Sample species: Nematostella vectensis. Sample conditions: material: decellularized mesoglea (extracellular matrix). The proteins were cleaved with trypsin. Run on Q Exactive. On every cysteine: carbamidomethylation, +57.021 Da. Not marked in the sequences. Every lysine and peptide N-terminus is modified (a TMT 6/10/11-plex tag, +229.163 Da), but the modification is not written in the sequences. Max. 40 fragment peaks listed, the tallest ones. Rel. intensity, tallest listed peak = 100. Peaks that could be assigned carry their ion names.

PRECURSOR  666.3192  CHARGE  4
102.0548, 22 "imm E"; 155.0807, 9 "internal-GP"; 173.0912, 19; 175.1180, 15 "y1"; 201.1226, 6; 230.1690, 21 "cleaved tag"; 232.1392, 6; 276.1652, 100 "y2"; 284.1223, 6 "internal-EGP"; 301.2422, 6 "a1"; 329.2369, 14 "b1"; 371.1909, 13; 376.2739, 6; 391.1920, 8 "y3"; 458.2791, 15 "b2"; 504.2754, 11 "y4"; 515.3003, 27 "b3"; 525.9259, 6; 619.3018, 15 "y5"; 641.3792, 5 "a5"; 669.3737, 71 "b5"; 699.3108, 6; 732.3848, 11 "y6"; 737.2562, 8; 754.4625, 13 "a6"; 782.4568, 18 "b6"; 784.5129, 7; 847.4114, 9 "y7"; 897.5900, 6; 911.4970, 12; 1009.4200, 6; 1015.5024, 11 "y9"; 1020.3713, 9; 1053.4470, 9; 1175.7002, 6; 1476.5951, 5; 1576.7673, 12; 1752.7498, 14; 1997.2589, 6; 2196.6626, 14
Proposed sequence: VEGPGIEPGICVGDPADIDIDTR plus a calcium ion in place of two protons (+37.947 Da), site not determined
How sure: 0.90
Source protein: Calponin-homology (CH) domain-containing protein (NEMVEDRAFT_v1g239614, A7RNL3); Organism: Nematostella vectensis